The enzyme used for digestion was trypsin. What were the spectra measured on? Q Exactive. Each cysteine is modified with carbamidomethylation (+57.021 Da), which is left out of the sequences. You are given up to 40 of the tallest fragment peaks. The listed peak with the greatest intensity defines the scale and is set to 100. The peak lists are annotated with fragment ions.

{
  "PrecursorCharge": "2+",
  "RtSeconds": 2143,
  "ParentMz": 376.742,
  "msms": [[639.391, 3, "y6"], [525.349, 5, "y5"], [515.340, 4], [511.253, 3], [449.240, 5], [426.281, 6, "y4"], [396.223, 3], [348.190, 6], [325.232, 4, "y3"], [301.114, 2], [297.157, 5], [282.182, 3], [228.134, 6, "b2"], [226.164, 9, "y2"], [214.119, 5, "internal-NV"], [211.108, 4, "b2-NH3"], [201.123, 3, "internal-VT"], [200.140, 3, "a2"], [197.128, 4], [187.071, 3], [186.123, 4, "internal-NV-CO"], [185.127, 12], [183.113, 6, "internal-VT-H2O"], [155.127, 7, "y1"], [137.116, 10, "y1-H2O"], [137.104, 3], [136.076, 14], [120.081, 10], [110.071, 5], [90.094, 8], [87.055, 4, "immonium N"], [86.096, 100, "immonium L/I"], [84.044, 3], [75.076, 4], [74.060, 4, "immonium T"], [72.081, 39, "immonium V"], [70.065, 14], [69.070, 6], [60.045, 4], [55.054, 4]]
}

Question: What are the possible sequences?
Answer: INVTVAK(+8)
Confidence: 0.99